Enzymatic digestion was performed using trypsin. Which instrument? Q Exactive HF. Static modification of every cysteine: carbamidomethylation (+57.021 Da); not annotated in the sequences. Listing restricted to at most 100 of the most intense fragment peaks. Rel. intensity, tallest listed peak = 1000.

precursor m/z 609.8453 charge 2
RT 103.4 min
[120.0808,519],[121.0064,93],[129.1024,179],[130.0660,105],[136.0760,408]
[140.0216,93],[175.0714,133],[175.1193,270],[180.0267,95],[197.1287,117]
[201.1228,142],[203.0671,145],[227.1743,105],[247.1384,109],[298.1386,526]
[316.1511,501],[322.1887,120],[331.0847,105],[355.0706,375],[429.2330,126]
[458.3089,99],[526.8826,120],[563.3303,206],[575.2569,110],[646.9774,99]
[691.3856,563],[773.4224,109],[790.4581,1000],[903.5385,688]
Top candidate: DSLLVQQLFR
Confidence: firm, 99%
Formula: C55H91N15O16; Intensity explained: 71%; Backbone bonds with an ion: 7 of 9
Peaks accounted for:
175.1193 y1
322.1887 y2
563.3303 y4
691.3856 y5
790.4581 y6
903.5385 y7
203.0671 b2
316.1511 b3
429.2330 b4
773.4224 y6-NH3
298.1386 b3-H2O
175.0714 a2
201.1228 int SL
227.1743 int LL
120.0808 imm(F)